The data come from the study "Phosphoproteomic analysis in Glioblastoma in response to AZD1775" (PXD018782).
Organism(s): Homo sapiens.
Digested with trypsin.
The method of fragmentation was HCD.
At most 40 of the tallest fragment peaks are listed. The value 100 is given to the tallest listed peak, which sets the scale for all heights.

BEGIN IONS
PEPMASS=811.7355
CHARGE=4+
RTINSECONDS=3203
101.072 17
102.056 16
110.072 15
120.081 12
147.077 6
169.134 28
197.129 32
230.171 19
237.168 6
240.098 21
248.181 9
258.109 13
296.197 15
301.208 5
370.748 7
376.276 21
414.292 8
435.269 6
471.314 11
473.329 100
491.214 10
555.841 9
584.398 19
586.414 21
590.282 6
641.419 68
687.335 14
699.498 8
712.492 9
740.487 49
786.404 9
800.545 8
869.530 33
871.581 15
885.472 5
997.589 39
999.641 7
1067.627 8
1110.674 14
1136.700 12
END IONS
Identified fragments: 376.276 = y1; 473.329 = y2; 237.168 = y2++; 586.414 = y3; 699.498 = y4; 800.545 = y5; 871.581 = y6; 999.641 = y7; 1136.700 = y8; 1067.627 = y17++; 301.208 = b1; 414.292 = b2; 471.314 = b3; 584.398 = b4; 641.419 = b5; 740.487 = b6; 869.530 = b7; 997.589 = b8; 1110.674 = b9; 712.492 = a6; 169.134 = internal PV-CO; 197.129 = internal PV; 240.098 = internal EQ-H2O; 258.109 = internal EQ; 296.197 = internal PVV; 491.214 = internal VFED; 687.335 = internal PVVFED; 101.072 = immonium Q; 102.056 = immonium E; 110.072 = immonium H; 120.081 = immonium F; 230.171 = cleaved tag
Call: (+229.16)-ALGLGVEQLPVVFEDVVLHQATILPK(+229.16) - 0.99
Mass error: +2.5 ppm
Species: Homo sapiens
Neutral mass: 3242.913 Da
Order not fixed by the main ion series: P10-L18